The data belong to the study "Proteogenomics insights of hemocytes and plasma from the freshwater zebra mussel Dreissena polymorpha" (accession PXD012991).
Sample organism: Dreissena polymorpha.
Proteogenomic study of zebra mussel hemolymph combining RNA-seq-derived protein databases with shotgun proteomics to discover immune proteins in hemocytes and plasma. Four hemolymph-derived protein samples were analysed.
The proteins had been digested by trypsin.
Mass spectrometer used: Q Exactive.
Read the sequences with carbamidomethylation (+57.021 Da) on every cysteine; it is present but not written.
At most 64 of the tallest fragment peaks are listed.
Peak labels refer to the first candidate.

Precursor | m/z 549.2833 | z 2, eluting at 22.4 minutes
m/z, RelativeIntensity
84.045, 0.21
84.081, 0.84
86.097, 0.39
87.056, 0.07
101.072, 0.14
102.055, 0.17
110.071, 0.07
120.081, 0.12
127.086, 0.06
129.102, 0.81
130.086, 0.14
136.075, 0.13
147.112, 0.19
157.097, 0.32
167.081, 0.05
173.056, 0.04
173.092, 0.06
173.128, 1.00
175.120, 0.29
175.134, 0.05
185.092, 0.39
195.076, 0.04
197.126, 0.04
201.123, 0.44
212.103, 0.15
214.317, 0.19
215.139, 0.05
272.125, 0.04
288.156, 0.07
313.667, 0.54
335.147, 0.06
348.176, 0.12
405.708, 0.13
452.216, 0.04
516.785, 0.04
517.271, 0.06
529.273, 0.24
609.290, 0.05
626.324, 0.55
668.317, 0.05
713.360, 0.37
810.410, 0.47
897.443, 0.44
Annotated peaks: 175.120 y1, 529.273 y4, 626.324 y5, 313.667 y5^2, 713.360 y6, 810.410 y7, 405.708 y7^2, 897.443 y8, 201.123 b2, 288.156 b3, 609.290 y5-NH3, 348.176 y6-H2O^2, 173.128 a2, 157.097 internal-SP-CO, 167.081 internal-SP-H2O, 185.092 internal-SP, 272.125 internal-SPS, 452.216 internal-PPQE, 84.045 imm E-H2O, 101.072 imm Q, 102.055 imm E
Putative peptide: TVSPSPPQER
Chance of being right: 0.99
Mods: none; Share of listed intensity explained: 63%; Cleavages seen: 6 of 9; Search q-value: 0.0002; Protein: WH1 domain-containing protein (DPMN_088848, A0A9D4KVA4); Taxon: Dreissena polymorpha; Order not shown by the fragments: T1-V2, P7-E9